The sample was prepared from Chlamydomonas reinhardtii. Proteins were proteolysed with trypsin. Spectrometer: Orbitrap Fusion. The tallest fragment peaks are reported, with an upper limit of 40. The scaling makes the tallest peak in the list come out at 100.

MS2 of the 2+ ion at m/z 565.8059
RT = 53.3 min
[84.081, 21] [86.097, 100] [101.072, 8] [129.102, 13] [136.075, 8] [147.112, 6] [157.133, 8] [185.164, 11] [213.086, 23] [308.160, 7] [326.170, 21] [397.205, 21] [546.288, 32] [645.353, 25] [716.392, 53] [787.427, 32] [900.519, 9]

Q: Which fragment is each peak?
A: 84.081 = imm K-NH3 | 86.097 = imm L/I | 129.102 = y1-H2O | 147.112 = y1 | 213.086 = b2-H2O | 326.170 = b3-H2O | 397.205 = b4-H2O | 546.288 = y5 | 645.353 = y6 | 716.392 = y7 | 787.427 = y8 | 900.519 = y9

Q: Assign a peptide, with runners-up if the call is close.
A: ETIAAVGENVK [99%]

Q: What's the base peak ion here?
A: The identity of the m/z 86.097 peak is imm L/I: the immonium ion of leucine or isoleucine.

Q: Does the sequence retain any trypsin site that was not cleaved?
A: None present.

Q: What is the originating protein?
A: Polyprotein of EF-Ts, chloroplastic (PETs, A8J637), residues 733 to 743; number of other genes with the same peptide: 1.